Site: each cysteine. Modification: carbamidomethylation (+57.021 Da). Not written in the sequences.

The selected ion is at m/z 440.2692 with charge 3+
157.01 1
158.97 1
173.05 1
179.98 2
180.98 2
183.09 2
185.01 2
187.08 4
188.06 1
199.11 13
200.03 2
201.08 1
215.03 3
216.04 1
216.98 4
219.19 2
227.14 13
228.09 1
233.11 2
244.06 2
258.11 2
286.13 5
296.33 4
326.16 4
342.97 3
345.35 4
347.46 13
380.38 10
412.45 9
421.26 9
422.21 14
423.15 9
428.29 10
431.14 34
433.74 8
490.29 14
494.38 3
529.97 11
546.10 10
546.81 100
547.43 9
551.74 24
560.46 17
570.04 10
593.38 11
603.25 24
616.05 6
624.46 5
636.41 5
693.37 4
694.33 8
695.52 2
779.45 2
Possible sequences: {"LLLTAIGYGHVR[Label:13C(6)]": 0.70}
Annotated peaks:
694.33: y6
490.29: y9++
546.81: y10++
603.25: y11++
227.14: b2
570.04: b11++
494.38: b5-H2O
199.11: a2
431.14: y8-NH3++ or y8-H2O++
695.52: y6 isotope

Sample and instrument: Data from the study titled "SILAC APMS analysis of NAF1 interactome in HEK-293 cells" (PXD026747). Sample origin: Homo sapiens. Proteolytic enzyme: trypsin. Instrument for these spectra: LTQ Orbitrap Elite. Fragment tolerance: 0.5 m/z.